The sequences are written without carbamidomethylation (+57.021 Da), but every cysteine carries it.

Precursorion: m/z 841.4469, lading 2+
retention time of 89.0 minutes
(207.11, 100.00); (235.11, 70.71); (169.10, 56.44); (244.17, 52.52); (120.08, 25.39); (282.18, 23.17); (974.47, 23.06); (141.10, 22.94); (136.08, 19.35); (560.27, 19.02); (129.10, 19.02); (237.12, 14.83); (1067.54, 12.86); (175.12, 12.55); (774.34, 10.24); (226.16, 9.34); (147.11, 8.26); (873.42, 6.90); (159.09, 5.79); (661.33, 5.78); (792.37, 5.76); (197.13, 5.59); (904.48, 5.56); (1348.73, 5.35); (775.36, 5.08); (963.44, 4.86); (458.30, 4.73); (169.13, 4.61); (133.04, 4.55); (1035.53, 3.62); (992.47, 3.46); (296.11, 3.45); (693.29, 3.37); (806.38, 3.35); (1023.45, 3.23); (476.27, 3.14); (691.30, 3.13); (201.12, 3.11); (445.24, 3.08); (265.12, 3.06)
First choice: SFVPAIYDMTVTIPK 99%
Modified residues: none; Calculated monoisotopic mass: 1680.8797 Da; Explained intensity: 78%; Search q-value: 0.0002
Matched peaks: 147.11 = y1, 244.17 = y2, 458.30 = y4, 904.48 = y8, 1067.54 = y9, 1348.73 = y12, 235.11 = b2, 129.10 = y1-H2O, 226.16 = y2-H2O, 207.11 = a2, 141.10 = int PA-CO, 169.10 = int PA, 169.13 = int VP-CO, 197.13 = int VP, 201.12 = int TV, 282.18 = int PAI, 445.24 = int PAIY, 560.27 = int PAIYD, 120.08 = immonium F, 136.08 = immonium Y

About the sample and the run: The sample under study is from Arabidopsis thaliana. Sample details: strain: Col-0; material: roots; treatment: naphthyl acetic acid; dose: 5 µM; time: 3 days after treatment (17 days growth); medium: 0.3x Murashige and Skoog, 1% sucrose, liquid; extract: anti-GFP co-immunoprecipitation of crosslinked microsomes. Digest: trypsin. The instrument was Q Exactive.